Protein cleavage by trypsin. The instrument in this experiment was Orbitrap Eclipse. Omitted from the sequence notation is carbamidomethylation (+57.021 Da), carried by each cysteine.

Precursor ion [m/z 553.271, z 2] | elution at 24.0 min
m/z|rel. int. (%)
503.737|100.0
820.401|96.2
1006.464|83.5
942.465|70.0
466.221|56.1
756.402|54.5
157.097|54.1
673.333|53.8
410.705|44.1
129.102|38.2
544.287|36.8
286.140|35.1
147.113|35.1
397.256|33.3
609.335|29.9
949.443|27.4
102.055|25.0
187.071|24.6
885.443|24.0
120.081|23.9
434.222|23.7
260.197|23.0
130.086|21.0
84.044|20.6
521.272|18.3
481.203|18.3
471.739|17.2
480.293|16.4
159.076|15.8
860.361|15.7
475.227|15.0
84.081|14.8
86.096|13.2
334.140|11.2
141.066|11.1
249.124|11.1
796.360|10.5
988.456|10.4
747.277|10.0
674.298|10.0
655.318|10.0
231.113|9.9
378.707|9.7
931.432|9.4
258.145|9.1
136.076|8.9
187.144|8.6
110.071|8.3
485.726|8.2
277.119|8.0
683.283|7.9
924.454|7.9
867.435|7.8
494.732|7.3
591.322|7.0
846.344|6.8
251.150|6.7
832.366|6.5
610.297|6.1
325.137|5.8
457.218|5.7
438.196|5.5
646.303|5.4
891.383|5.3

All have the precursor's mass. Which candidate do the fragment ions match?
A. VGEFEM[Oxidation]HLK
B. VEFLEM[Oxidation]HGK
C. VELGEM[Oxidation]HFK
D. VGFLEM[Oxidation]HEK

A.

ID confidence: 99%
Annotated peaks: y8²⁺ 503.737; y6 820.401; y8 1006.464; y8-CH4SO 942.465; y7-H2O²⁺ 466.221; y6-CH4SO 756.402; b2 157.097; y5 673.333; y6²⁺ 410.705; a2 129.102; y4 544.287; b3 286.140; y1 147.113; y3 397.256; y5-CH4SO 609.335; y7 949.443; imm E 102.055; int(GE) 187.071; y7-CH4SO 885.443; imm F 120.081; y2 260.197; y1-NH3 130.086; imm E-H2O 84.044; precursor-CH4SO²⁺ 521.272; y8-CH4SO²⁺ 471.739; y4-CH4SO 480.293; int(GE-CO) 159.076; y7²⁺ 475.227; imm K-NH3 84.081; imm L/I 86.096; int(GEF) 334.140; int(EF-CO) 249.124; y8-H2O 988.456; y5-H2O 655.318; y6-CH4SO²⁺ 378.707; y7-H2O 931.432; a3 258.145; imm H 110.071; int(EF) 277.119; y8-H2O²⁺ 494.732; b7 846.344; int(HL) 251.150